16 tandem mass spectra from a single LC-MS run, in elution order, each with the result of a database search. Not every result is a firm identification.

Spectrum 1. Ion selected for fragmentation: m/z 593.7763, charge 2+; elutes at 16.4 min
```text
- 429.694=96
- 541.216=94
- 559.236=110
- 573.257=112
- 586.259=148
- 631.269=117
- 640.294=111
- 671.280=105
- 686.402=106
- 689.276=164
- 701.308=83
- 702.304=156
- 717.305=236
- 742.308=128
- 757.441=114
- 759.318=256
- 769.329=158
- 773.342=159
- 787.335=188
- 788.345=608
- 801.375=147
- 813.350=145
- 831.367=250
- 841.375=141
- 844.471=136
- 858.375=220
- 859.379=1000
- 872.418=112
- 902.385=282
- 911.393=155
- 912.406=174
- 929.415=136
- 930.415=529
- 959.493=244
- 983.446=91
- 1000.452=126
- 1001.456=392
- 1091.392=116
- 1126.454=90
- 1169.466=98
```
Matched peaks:
787.34	b8
858.38	b9 +A
929.42	b10 +A
1000.45	b11 +A
769.33	b8-H2O
911.39	b10-H2O
Hits:
* VEAETDAAAAAPA 70%
* none of these 30%

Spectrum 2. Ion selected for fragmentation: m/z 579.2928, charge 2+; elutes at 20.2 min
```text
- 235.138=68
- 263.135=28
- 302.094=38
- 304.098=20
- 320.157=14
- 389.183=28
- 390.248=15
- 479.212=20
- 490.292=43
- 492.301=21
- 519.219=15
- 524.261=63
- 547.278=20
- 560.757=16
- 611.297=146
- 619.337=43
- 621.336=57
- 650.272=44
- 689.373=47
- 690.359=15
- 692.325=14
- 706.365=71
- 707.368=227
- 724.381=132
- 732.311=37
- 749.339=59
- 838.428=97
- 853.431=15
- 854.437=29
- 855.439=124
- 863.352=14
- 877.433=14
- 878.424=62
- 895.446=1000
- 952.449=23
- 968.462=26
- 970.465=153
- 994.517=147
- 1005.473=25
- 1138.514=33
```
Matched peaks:
524.26	y4
611.30	y5 +S
724.38	y6 +L
838.43	y7 +N
895.45	y8 +G
994.52	y9 +V
263.14	b2 +YV
320.16	b3 +G
547.28	b5 +NL
706.37	y6-H2O
707.37	y6-NH3
877.43	y8-H2O
878.42	y8-NH3
235.14	a2
479.21	LSYD internal
Hits:
* YVGNLSYDVK 99%
Modifications: none | Error: -4.7 ppm | Share of listed intensity explained: 69% | Protein's organism: Periconia digitata

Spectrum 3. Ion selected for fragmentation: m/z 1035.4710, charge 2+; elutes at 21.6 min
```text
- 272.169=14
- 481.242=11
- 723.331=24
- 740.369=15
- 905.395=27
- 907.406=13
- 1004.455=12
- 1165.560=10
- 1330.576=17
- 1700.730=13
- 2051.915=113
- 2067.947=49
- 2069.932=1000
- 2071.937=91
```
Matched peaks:
272.17	y2 +PR
905.40	y8
1004.46	y9 +V
1330.58	y12 +PND
1700.73	y15 +QQN
907.41	y16(2+) +L
740.37	b6
1165.56	b10
481.24	b4-NH3
723.33	b6-NH3
2069.93	prec
Hits:
* QQLQQNPNDVGMAMQDPR 90%
Modifications: none | Error: -7.0 ppm | Share of listed intensity explained: 82% | Protein's organism: Periconia digitata

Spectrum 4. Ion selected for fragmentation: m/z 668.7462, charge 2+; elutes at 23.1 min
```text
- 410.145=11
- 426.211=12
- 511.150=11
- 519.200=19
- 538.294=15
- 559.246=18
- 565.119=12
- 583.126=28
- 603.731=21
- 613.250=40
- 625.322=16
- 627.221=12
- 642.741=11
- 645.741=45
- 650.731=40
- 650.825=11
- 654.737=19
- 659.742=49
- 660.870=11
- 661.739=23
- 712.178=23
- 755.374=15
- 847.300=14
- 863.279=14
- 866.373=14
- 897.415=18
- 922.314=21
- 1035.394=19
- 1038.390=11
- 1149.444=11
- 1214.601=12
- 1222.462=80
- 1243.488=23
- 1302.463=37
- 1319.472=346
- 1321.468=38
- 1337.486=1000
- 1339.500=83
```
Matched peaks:
538.29	y4
625.32	y5 +S
922.31	y7 +DE(+52.91)
1035.39	y8 +I
659.74	prec-H2O(2+)
Hits:
* DGEIDESLYSR plus an iron(III) ion in place of three protons (+52.911 Da), site not determined 40%
* none of these 60%

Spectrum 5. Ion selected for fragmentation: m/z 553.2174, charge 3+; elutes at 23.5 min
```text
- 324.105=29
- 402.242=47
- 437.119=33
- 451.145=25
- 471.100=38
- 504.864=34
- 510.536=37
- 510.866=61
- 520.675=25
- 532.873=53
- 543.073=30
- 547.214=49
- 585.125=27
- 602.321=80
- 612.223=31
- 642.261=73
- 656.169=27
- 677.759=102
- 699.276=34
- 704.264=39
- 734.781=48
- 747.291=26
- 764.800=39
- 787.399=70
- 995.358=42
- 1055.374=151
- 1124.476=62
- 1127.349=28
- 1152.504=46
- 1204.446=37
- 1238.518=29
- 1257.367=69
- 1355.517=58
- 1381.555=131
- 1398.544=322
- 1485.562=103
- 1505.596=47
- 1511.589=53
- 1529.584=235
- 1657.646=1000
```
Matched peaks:
402.24	y4
602.32	y6 +AE
787.40	y8 +GQ
642.26	y12(2+)
1398.54	y13 +D
1529.58	y14 +M
543.07	b5
1127.35	b11
1511.59	y14-H2O
547.21	prec-H2O(3+)
1657.65	prec
Hits:
* GAMDDLTNGQAEAVGR with an iron(III) ion in place of three protons (+52.911 Da); the site is not settled 90%
Protein's organism: Periconia digitata

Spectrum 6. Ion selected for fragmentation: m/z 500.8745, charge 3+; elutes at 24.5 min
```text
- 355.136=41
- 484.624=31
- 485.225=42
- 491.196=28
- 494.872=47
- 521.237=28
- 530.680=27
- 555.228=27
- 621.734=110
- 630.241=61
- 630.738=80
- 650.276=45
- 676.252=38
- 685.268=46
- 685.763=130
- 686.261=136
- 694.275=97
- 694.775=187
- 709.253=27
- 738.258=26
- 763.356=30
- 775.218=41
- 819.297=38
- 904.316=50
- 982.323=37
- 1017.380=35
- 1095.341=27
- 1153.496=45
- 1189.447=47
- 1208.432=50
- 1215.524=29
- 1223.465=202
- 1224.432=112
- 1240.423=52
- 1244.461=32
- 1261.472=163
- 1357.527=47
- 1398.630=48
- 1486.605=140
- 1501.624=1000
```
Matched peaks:
521.24	y4
650.28	y5 +E
763.36	y6 +L
630.24	y10(2+)
694.28	y11(2+) +Q
738.26	b6
1223.47	b10
621.73	y10-NH3(2+)
685.27	y11-H2O(2+)
685.76	y11-NH3(2+)
494.87	prec-H2O(3+)
630.74	y10(2+) isotope
686.26	y11-NH3(2+) isotope
Hits:
* LQNEISLEQDMK plus an iron(III) ion in place of three protons (+52.911 Da), site not determined 90%
Protein's organism: Periconia digitata

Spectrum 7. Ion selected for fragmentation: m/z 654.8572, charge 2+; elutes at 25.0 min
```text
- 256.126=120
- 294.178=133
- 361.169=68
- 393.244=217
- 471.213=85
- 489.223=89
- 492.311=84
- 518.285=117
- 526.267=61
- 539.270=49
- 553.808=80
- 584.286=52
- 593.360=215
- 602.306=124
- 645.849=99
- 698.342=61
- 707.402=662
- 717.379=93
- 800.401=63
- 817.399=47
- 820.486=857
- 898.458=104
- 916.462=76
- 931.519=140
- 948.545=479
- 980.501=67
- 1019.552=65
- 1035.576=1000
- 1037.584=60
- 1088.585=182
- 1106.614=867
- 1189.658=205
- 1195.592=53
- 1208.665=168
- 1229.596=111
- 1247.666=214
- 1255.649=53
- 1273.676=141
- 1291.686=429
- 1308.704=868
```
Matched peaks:
294.18	y2 +FK
393.24	y3 +V
492.31	y4 +V
593.36	y5 +T
707.40	y6 +N
820.49	y7 +L
948.55	y8 +Q
1035.58	y9 +S
518.29	y9(2+)
1106.61	y10 +A
553.81	y10(2+)
361.17	b4
489.22	b5 +Q
602.31	b6 +L
817.40	b8 +NT
916.46	b9 +V
931.52	y8-NH3
1088.59	y10-H2O
1189.66	y11-H2O
256.13	b3-H2O
471.21	b5-H2O
698.34	b7-H2O
898.46	b9-H2O
645.85	prec-H2O(2+)
1308.70	prec
Hits:
* TTASQLNTVVFK 99%
Modifications: none | Error: -6.6 ppm | Share of listed intensity explained: 81% | Protein's organism: Periconia digitata

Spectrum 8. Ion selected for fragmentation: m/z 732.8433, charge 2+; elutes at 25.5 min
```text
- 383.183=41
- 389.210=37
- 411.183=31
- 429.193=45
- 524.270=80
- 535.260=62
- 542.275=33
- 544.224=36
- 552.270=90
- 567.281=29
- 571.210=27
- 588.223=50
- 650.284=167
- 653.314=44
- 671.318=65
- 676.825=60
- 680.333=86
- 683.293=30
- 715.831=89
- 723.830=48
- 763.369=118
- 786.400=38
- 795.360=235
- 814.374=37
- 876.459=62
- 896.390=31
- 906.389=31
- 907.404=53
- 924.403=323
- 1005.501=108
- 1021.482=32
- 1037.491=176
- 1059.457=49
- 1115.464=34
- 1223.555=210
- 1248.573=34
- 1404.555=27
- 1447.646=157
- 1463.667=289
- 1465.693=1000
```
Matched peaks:
535.26	y4
650.28	y5 +D
763.37	y6 +L
876.46	y7 +L
1005.50	y8 +E
567.28	y9(2+) +Q
1248.57	y10 +D
588.22	b5
814.37	b7 +LL
683.29	b6-H2O
723.83	prec-NH3(2+)
1463.67	prec
Hits:
* TNDQELLDSC(+57.02)LR with an M+1 precursor 99%
Modifications: carbamidomethylation on C10 | Share of listed intensity explained: 25% | Protein's organism: Periconia digitata

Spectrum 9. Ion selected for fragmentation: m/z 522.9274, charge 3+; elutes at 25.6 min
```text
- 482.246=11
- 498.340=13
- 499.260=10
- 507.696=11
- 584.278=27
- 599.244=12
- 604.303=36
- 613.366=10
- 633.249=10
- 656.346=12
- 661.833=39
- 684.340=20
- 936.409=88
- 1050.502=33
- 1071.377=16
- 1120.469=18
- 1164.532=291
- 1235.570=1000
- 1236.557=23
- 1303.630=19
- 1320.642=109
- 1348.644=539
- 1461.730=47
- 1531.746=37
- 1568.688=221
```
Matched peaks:
499.26	b5
684.34	b7 +QG
1164.53	b11
1235.57	b12 +A
1348.64	b13 +I
1461.73	b14 +I
656.35	a7
Hits:
* RGGLDQGHDIDAIIS 75%
* none of these 25%

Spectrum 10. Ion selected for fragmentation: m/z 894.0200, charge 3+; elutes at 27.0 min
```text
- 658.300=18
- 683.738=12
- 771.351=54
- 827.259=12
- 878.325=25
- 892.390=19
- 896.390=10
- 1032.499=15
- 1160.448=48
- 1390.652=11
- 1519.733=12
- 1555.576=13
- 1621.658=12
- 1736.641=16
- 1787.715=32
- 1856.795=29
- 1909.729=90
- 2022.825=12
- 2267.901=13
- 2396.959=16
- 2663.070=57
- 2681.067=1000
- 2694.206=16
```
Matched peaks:
1032.50	y10
658.30	y13(2+) +PDA
1909.73	y18
2022.83	y19 +I
771.35	b8
Hits:
* VGEEGDAIPEEDAPDASANGNIVDDK + an iron(III) ion in place of three protons (+52.911 Da) (site open) 40%
* none of these 60%

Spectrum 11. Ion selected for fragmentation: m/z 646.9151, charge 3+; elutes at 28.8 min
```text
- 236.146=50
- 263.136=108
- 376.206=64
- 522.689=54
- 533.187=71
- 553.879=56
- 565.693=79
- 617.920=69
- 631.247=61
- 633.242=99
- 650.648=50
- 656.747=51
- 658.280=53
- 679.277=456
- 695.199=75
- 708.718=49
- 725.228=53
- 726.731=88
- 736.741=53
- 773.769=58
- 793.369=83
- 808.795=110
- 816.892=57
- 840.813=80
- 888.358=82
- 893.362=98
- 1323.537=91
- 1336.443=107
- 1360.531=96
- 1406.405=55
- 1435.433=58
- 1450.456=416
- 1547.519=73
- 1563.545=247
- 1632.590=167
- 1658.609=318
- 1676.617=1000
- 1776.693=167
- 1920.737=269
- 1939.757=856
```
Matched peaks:
679.28	y5
1450.46	y11
1563.55	y12 +L
1676.62	y13 +L
888.36	y14(2+) +V
263.14	b2 +YV
773.77	y12-NH3(2+)
1658.61	y13-H2O
Hits:
* YVLLDC(+57.02)DNTLC(+57.02)QSER + an iron(III) ion in place of three protons (+52.911 Da) (site open) 30%
* none of these 70%

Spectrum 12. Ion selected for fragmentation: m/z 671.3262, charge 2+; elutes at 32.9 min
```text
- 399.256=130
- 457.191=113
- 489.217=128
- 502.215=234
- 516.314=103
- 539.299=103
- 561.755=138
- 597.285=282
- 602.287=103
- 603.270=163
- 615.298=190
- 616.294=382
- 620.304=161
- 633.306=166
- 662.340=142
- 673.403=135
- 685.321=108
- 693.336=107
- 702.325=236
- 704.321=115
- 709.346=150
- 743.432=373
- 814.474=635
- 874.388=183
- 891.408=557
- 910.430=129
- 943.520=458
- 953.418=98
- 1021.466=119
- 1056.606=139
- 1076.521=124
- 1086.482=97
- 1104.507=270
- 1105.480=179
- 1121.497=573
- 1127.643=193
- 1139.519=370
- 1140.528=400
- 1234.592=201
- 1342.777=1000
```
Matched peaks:
709.35	y7
633.31	b6
891.41	b9 +SNG
1139.52	b11 +FT
502.22	b5-H2O
615.30	b6-H2O
702.33	b7-H2O
874.39	b9-NH3
1021.47	b10-NH3
1121.50	b11-H2O
1234.59	b12-H2O
1140.53	b11 isotope
Hits:
* TESTTLSNGFTIA 90%
Modifications: none | Error: -6.1 ppm | Share of listed intensity explained: 36% | Protein's organism: Periconia digitata

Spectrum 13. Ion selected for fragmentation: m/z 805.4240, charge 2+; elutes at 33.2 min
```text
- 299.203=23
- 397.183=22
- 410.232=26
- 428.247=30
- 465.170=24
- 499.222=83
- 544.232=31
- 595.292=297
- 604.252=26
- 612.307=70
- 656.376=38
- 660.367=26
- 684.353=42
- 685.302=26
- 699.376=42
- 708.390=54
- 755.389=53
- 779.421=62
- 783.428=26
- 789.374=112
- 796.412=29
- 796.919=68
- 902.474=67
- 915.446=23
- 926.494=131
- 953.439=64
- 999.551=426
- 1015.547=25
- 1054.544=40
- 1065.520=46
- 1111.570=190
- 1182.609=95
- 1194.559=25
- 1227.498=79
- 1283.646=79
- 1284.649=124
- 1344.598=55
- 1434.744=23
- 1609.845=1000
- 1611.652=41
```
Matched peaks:
708.39	y6
779.42	y7 +A
926.49	y8 +F
1054.54	y9 +Q
1111.57	y10 +G
1182.61	y11 +A
1283.65	y12 +T
428.25	b5
684.35	b8 +AGQ
902.47	b10 +FA
1015.55	b11 +I
410.23	b5-H2O
796.41	prec-H2O(2+)
796.92	prec-NH3(2+)
1609.85	prec
1284.65	y12 isotope
Hits:
* VGGITAGQFAIYGDIK 99%
Modifications: none | Error: -11.0 ppm | Share of listed intensity explained: 55% | Protein's organism: Periconia digitata

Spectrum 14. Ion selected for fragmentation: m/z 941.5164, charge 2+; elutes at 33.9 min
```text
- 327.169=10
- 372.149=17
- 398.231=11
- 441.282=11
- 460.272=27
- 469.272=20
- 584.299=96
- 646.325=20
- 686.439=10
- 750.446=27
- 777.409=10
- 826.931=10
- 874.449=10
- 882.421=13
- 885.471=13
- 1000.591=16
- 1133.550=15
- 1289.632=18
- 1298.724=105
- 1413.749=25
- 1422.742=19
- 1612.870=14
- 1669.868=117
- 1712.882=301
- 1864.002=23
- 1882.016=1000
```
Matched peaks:
460.27	y4
686.44	y6 +LI
1000.59	y10
1298.72	y13 +PNS
1413.75	y14 +D
1669.87	y18
398.23	b5
469.27	b6 +A
584.30	b7 +D
882.42	b10 +PNS
1422.74	b16
826.93	y18-NH3(2+)
1882.02	prec
Hits:
* IVGGAADPNSGSAVLIELAK 90%
Modifications: none | Error: -1.3 ppm | Share of listed intensity explained: 75% | Protein's organism: Periconia digitata

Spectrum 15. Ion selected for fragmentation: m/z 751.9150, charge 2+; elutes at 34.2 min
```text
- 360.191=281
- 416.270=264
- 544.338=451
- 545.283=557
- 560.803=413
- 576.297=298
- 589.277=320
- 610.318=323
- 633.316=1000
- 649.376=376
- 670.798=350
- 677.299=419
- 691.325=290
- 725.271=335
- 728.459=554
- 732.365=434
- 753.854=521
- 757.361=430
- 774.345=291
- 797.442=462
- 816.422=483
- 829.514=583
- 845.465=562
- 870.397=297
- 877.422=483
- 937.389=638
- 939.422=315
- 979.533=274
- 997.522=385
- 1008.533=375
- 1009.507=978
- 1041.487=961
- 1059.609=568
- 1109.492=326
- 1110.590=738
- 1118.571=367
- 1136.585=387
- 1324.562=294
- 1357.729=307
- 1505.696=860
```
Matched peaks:
544.34	y5
728.46	y7 +LA
829.51	y8 +T
1059.61	y10 +TE
545.28	b6
757.36	b8-H2O
Hits:
* SVSGLTETLAGVIQK 85%
* none of these 15%
Modifications: none | Error: -13.1 ppm | Share of listed intensity explained: 17% | Protein's organism: Periconia digitata

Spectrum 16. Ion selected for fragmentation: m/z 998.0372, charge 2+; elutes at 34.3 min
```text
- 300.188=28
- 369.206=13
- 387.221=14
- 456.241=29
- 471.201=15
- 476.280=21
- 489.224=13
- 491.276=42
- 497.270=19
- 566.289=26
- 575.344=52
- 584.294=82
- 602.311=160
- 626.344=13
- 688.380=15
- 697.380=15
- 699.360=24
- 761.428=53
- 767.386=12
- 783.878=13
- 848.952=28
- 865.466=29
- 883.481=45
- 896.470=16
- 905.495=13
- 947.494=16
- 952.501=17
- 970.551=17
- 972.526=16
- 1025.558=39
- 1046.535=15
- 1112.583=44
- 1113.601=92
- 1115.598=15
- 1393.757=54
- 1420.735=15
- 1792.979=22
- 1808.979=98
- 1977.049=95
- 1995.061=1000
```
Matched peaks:
476.28	y4
575.34	y5 +V
1025.56	y9
1112.58	y10 +S
1393.76	y13 +PAL
697.38	y13(2+)
1808.98	y17
300.19	b3 +SVI
387.22	b4 +S
602.31	b6 +SQ
699.36	b7 +P
883.48	b9 +AL
1420.74	b14
688.38	y13-H2O(2+)
896.47	y17-NH3(2+)
369.21	b4-H2O
456.24	b5-H2O
584.29	b6-H2O
865.47	b9-H2O
952.50	b10-H2O
1995.06	prec
Hits:
* SVISSQPALSYTSVVSTIR 99%
Modifications: none | Error: -4.3 ppm | Share of listed intensity explained: 77% | Protein's organism: Periconia digitata

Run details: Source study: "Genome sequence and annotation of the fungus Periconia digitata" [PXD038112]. The biological source of the sample is Periconia digitata. Experimental condition: strain: Y3 (CNCM I-4278); material: mycelium. The digesting enzyme was trypsin. The experiment used timsTOF Pro as its mass spectrometer.